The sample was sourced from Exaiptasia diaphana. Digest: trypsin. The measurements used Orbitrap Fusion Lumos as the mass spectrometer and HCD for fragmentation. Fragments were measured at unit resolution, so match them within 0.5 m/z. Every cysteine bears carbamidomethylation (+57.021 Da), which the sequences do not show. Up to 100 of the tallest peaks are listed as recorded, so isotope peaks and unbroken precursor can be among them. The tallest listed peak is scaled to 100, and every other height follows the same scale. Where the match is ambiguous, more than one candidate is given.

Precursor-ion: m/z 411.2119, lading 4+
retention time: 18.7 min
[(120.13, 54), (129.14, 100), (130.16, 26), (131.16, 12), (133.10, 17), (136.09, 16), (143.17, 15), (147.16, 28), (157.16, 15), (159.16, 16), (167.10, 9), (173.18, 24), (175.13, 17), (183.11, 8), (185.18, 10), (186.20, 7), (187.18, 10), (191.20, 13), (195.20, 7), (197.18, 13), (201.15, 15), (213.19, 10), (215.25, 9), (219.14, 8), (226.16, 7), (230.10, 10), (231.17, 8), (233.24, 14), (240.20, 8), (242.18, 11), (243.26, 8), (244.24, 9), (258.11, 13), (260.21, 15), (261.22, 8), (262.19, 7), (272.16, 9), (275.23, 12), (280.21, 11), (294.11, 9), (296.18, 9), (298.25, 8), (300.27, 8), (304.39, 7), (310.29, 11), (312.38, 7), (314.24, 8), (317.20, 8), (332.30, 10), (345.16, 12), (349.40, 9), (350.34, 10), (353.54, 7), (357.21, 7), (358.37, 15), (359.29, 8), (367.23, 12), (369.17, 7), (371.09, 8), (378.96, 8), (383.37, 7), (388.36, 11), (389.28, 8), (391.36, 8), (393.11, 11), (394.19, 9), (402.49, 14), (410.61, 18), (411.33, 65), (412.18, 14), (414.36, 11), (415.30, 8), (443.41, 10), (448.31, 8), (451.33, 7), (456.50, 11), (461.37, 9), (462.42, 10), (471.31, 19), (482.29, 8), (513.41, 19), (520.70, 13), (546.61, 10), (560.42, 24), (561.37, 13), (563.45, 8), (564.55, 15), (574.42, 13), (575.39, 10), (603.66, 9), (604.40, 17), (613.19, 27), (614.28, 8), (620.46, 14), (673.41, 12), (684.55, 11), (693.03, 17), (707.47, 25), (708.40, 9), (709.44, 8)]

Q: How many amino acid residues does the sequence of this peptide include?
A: It contains 15 residues.

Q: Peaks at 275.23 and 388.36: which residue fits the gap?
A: It works out to 113.13, which fits leucine or isoleucine (L/I) (residue mass 113.08).

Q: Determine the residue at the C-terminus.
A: Lysine (K).

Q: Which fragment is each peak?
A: 129.14 y1-H2O | 147.16 y1 | 159.16 b2 | 275.23 y2 | 388.36 y3 | 563.45 b11++ | 564.55 y10++ | 574.42 y5 | 693.03 y12++

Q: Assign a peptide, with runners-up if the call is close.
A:
1) TGVCPSHESLGELKK: 99%

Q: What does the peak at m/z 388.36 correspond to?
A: m/z 388.36: y3, the last 3 residues (LKK), charge 1+.